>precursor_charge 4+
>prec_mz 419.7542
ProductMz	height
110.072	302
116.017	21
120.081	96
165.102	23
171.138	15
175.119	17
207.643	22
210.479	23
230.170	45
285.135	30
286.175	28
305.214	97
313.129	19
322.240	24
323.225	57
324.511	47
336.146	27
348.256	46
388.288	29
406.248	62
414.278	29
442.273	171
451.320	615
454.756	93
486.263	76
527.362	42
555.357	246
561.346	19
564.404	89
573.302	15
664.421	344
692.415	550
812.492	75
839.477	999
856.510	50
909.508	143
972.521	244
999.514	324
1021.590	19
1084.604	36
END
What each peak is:
110.07: imm(H)
120.08: imm(F)
285.14: internal HF
305.21: intact tag
414.28: a1
442.27: b1
451.32: y1
527.36: a2
555.36: b2
564.40: y2
664.42: a3
692.42: b3
839.48: b4
999.51: b5
Suggested sequence: [TMTpro]-HIHFC[Carbamidomethyl]LLK[TMTpro]
ID confidence: 99%
Alternatives: none
Calculated mass: 1674.9889 Da; Matched intensity: 76%; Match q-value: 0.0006; Source protein: SUMO-activating enzyme subunit 1 (SAE1, A0A9F2R2J5); Location: 192-199; Neutral mass: 1674.988 Da; Residues the ladder does not order: none

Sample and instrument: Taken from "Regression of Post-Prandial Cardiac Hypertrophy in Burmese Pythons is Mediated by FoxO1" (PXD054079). Organism(s): Python bivittatus. Enzyme: trypsin. Instrument | Q Exactive HF-X. Fragments with a clear isotope pattern were recalculated as singly charged ions.